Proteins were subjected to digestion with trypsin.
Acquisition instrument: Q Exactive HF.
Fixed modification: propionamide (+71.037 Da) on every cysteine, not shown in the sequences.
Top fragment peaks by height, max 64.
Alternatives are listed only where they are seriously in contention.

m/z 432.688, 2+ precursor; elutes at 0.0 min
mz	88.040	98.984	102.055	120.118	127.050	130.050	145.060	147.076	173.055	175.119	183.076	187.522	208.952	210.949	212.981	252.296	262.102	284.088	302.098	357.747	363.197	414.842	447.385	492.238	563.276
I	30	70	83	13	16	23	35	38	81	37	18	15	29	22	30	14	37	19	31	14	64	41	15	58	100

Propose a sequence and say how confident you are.
DGEAETSR
Confidence in the match: 0.99
Could also be: nothing close

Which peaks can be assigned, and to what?
| m/z | ion |
|---|---|
| 88.040 | a1 |
| 102.055 | immonium E |
| 145.060 | a2 |
| 173.055 | b2 |
| 175.119 | y1 |
| 284.088 | b3-H2O |
| 302.098 | b3 |
| 363.197 | y3 |
| 492.238 | y4 |
| 563.276 | y5 |

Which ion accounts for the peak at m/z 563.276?
m/z 563.276 is labelled y5, which refers to the last 5 residues (AETSR), charge 1+.

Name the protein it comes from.
Receptor for retinol uptake STRA6 (STRA6, Q0V8E7), residues 137 to 144.

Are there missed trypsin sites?
None.